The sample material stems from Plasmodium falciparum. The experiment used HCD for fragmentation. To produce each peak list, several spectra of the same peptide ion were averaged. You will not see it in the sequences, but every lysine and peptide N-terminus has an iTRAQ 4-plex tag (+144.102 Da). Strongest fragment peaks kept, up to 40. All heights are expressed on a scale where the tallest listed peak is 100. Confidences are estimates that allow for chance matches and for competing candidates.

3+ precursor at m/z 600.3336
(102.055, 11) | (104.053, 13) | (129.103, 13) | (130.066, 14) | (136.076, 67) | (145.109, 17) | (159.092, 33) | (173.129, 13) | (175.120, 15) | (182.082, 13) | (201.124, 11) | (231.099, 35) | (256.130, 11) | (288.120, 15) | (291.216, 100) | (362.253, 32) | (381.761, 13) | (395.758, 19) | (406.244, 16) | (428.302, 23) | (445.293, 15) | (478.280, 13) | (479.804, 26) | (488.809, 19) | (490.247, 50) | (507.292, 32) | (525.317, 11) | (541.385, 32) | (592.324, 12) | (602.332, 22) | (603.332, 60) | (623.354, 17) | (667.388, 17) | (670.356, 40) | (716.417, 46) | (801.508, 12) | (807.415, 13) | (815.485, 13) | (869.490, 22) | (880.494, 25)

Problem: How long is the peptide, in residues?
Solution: Residue count: 13.

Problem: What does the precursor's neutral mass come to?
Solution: Neutral mass: 1797.979 Da; formula: (m/z − 1.00728) × 3.

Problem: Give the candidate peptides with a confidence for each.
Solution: VMDIIVNSLYTDK, almost certain

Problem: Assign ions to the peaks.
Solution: {"imm M": 104.053, "imm Y": 136.076, "cleaved tag": 145.109, "internal-SL-CO": 173.129, "internal-SL": 201.124, "y1": 291.216, "y2": 406.244, "b3": 490.247, "y3": 507.292, "b4": 603.332, "y4": 670.356, "b5": 716.417, "b6": 815.485}

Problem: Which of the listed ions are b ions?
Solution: b3, b4, b5 and b6.

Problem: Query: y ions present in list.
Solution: y1, y2, y3 and y4.

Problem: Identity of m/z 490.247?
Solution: Assignment for m/z 490.247: b3, i.e. the first 3 residues (VMD), charge 1+.